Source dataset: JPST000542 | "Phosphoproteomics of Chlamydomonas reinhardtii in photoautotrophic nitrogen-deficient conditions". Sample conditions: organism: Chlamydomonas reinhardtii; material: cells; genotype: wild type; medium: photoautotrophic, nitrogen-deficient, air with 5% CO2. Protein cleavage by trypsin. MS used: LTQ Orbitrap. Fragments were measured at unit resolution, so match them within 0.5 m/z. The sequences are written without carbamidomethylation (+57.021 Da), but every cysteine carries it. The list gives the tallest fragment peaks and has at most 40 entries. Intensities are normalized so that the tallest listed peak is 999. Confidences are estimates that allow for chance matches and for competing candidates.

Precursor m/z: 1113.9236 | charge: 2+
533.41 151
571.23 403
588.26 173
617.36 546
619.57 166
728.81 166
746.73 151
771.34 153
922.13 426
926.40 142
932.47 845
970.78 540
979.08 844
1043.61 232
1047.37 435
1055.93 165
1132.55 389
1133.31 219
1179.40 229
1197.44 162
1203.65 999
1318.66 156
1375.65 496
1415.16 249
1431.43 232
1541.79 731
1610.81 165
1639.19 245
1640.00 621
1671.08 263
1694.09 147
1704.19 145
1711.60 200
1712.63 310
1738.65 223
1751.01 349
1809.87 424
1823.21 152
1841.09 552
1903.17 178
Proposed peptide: TANGDEPS[+79.9663]GDAAEGEEGAAEGGR 0.99
PTMs: phosphorylation on S8; Cleavages seen: 10 of 22; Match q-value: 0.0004
Peaks accounted for: 617.36 (y(7)), 932.47 (y(10)), 1132.55 (y(12)), 1203.65 (y(13)), 1318.66 (y(14)), 1375.65 (y(15)), 970.78 (y(20)++), 588.26 (b(6)), 1738.65 (b(18)), 1809.87 (b(19)), 1541.79 (y(17)-H3PO4), 771.34 (y(17)-H3PO4++), 922.13 (y(20)-H3PO4++), 979.08 (y(21)-H3PO4++), 571.23 (b(6)-NH3), 926.40 (b(10)-H3PO4), 1197.44 (b(13)-H3PO4), 1711.60 (b(19)-H3PO4)